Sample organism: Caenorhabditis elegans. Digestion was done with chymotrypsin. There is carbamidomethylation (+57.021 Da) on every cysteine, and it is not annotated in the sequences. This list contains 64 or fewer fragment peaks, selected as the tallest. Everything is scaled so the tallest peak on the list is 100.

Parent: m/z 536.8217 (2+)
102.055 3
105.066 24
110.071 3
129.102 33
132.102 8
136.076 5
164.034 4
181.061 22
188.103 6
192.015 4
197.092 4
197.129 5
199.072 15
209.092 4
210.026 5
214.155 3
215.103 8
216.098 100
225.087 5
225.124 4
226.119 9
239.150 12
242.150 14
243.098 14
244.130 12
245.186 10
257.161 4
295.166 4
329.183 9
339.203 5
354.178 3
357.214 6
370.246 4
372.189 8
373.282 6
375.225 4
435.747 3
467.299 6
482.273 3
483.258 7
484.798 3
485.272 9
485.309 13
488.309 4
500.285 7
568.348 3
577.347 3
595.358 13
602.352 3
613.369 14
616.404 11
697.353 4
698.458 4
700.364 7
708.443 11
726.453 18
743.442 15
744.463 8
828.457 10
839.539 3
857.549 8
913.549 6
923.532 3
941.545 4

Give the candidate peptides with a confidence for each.
SQIQKDKLL, probability 99%

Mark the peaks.
ion	m/z
y1+	132.102
a2+	188.103
b2-NH3+	199.072
b2+	216.098
y2+	245.186
b3+	329.183
internal-DKL	357.214
internal-IQK	370.246
internal-QKD	372.189
y3+	373.282
y8-NH3++	484.798
internal-IQKD	485.272
internal-KDKL	485.309
y4+	488.309
internal-QKDK	500.285
y5+	616.404
b6+	700.364
y6-H2O+	726.453
y6+	744.463
b7+	828.457
y7-H2O+	839.539
y7+	857.549
a8+	913.549
b8-H2O+	923.532
b8+	941.545

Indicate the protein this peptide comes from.
SLC (SoLute Carrier) homolog (CELE_F13G3.7, Q19422), residues 36 to 44.

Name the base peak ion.
The peak at m/z 216.098 belongs to b2+, i.e. the first 2 residues (SQ), charge 1+.

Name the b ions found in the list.
b2, b3, b6, b7 and b8.

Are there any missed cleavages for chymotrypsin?
Missed cleavages: 1; C-terminal to L8.